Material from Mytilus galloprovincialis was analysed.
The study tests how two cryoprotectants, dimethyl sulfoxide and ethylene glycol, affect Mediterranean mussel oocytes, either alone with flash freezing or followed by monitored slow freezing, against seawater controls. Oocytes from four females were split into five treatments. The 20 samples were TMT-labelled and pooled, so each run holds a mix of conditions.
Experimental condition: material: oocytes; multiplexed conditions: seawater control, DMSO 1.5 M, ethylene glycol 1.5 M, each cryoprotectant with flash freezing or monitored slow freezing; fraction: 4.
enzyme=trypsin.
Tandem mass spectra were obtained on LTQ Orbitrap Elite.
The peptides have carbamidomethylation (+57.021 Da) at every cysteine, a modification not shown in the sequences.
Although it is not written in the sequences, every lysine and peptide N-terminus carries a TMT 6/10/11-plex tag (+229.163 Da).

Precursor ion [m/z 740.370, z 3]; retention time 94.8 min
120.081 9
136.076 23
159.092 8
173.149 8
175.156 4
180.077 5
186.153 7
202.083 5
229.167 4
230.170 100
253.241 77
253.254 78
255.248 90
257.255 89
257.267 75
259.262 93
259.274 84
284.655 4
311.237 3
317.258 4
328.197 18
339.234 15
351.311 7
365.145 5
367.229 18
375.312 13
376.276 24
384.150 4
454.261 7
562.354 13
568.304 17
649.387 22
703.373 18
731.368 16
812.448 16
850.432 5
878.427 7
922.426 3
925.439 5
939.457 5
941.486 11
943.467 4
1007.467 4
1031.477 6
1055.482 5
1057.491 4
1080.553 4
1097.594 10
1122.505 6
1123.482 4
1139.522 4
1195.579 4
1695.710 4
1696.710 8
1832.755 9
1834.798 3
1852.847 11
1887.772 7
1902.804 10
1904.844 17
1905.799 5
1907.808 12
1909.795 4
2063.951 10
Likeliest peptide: HSNYFEDREYSWK (confidence 99%)
PTMs: only the fixed ones; Molecular formula: C96[13C]8H145N23[15N]2O29; Calculated mass: 2218.0849 Da; Matched intensity: 30%; Backbone bonds with an ion: 11 of 12; Order taken from the database: E6-D7
Peaks accounted for:
* 120.081 = F immonium
* 136.076 = Y immonium
* 159.092 = W immonium
* 230.170 = intact tag
* 284.655 = b3(2+)
* 339.234 = a1
* 365.145 = int(SNY)
* 367.229 = b1
* 376.276 = y1
* 454.261 = b2
* 562.354 = y2
* 568.304 = b3
* 649.387 = y3
* 703.373 = a4
* 731.368 = b4
* 812.448 = y4
* 878.427 = b5
* 941.486 = y5
* 1097.594 = y6
* 1122.505 = b7